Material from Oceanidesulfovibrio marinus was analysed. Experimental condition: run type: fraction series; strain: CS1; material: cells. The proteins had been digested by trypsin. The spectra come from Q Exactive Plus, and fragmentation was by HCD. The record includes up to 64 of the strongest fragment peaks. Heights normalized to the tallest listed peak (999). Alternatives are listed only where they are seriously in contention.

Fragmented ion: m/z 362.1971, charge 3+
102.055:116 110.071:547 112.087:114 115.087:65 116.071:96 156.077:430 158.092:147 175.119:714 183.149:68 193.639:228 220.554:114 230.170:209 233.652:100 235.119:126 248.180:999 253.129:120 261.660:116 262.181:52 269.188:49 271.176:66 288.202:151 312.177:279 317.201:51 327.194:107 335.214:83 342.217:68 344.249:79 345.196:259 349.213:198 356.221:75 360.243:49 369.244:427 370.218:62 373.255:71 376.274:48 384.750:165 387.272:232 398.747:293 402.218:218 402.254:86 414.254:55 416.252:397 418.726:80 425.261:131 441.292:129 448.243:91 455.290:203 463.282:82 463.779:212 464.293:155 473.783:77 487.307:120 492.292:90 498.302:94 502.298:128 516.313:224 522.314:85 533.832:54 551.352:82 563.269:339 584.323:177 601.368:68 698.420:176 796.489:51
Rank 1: [TMT6plex]-SMDPIHR (almost certain, 99%)
Modified residues: a TMT 6/10/11-plex tag on the N-terminus
Calculated mass: 1083.5698 Da
Precursor mass error: -0.3 ppm
Bond coverage: 6 of 6
Protein match: 1,4-alpha-glucan branching enzyme GlgB (glgB, A0A6M4X8Z9)
Location: 407-413
Observed mass: 1083.569 Da
Specificity: one end was not made by the enzyme
Order not fixed by the main ion series: none
Fragment annotation: 175.12 (y1+) | 110.07 (immonium H) | 563.27 (b3+) | 312.18 (y2+) | 230.17 (intact tag) | 158.09 (y1-NH3+) | 425.26 (y3+) | 261.66 (y4++) | 112.09 (immonium R-NH3) | 448.24 (b2+) | 522.31 (y4+) | 317.20 (b1+)